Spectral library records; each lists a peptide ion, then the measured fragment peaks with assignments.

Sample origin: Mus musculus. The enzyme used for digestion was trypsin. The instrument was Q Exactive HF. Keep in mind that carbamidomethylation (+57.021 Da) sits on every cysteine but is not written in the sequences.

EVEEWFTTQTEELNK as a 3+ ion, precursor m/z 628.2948
101.07 12 imm(Q)
102.06 38 a1
110.07 11
120.08 100 imm(F)
129.10 37 y1-H2O
130.05 8
130.07 13
130.09 15 y1-NH3
136.08 26
143.12 15
147.11 15 y1
157.13 10
159.08 9
159.09 27 imm(W)
171.11 12
175.12 16
183.11 50
185.09 6
201.12 33 a2
211.11 25 b2-H2O
212.10 10
218.11 83
226.12 8
228.13 7 LN internal
229.12 12 b2
241.08 11 EE-H2O internal
244.13 6 y2-NH3
249.12 25 FT internal
259.09 18 EE internal
261.16 14 y2
263.14 8
277.12 23
331.56 7
340.15 10 b3-H2O
343.07 8
374.24 7 y3
413.75 7
455.34 7
503.28 11 y4
545.24 7
632.31 8
687.12 7
703.34 9
723.39 8
733.37 16 y6
735.37 8
844.41 8 y7-NH3
848.46 10
962.48 11 y8
977.51 14
Conf.: 99%

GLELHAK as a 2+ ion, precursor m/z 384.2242
102.06 7 imm(E)
104.05 9
110.07 23 imm(H)
120.08 4
129.10 13 y1-H2O
130.09 5 y1-NH3
143.12 100 a2
147.11 8 y1
159.11 3
171.11 16 b2
175.12 6
209.10 8 HA internal
217.14 9
218.15 7 y2
219.21 16
219.24 14
225.04 3
251.15 5 LH internal
355.21 10 y3
362.18 6 ELH-H2O internal
380.19 11 ELH internal
413.37 4
451.23 7 ELHA internal
458.23 7
468.29 10 y4
579.32 11 y5-H2O
597.34 22 y5
774.38 3
Conf.: 99%

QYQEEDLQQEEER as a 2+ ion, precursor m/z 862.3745
101.07 81 a1
111.74 38
175.12 53 y1
247.11 60
258.11 59 QE internal
264.14 53 a2
274.12 61 b2-H2O
292.13 45 b2
403.16 100 b3-NH3
433.20 45 y3
690.30 44 y5
818.35 84 y6
931.44 54 y7
1046.46 69 y8
1175.53 72 y9
1304.56 58 y10
1433.63 55
1592.04 45
Conf.: 99%